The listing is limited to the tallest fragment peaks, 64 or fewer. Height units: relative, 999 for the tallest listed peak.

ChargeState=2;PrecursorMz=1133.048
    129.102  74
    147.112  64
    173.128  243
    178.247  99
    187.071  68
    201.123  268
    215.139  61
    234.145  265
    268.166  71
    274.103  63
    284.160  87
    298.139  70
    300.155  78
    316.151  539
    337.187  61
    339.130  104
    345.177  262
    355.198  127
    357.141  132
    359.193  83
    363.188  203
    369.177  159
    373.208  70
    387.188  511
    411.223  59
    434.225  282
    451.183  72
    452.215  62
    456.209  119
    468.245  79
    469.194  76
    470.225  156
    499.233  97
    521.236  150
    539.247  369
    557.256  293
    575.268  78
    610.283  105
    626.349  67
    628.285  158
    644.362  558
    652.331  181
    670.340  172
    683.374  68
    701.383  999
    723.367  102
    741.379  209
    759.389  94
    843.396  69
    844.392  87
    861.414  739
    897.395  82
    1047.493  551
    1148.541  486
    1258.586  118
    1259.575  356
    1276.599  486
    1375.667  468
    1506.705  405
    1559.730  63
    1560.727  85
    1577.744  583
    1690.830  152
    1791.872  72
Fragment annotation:
y1: 147.112
y2: 234.145
y3: 363.188
y4: 434.225
y6: 644.362
y7: 701.383
y8: 861.414
y9: 1047.493
y10: 1148.541
y11: 1276.599
y12: 1375.667
y13: 1506.705
y14: 1577.744
y15: 1690.830
y16: 1791.872
b2: 201.123
b3: 316.151
b4: 387.188
b6: 575.268
b8: 759.389
y1-H2O: 129.102
y3-H2O: 345.177
y6-H2O: 626.349
y7-H2O: 683.374
y8-H2O: 843.396
y8-NH3: 844.392
y11-H2O: 1258.586
y11-NH3: 1259.575
y14-H2O: 1559.730
y14-NH3: 1560.727
b3-H2O: 298.139
b4-H2O: 369.177
b5-H2O: 456.209
b6-H2O: 557.256
b7-H2O: 670.340
b8-H2O: 741.379
a2: 173.128
a4: 359.193
int. DA: 187.071
int. TI: 215.139
int. GPL: 268.166
int. DAS: 274.103
int. LDA: 300.155
int. ASTI: 373.208
int. PLAE: 411.223
Putative peptide: SLDASTIAMVQTWC(+57.02)GPLAESK
Probability: 99%
Molecular formula: C97H157N25O33S2 | Calculated mass: 2264.0817 Da | Cleavages seen: 18 of 20 | Observed mass: 2264.081 Da | Stretches of unproven order: S1-L2, P16-L17

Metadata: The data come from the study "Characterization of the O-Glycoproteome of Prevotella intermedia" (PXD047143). Derived from Prevotella intermedia ATCC 25611 = DSM 20706. Recorded for this sample: strain: ATCC 25611. Proteins were digested with trypsin. Tandem mass spectra were obtained on Orbitrap Fusion Lumos.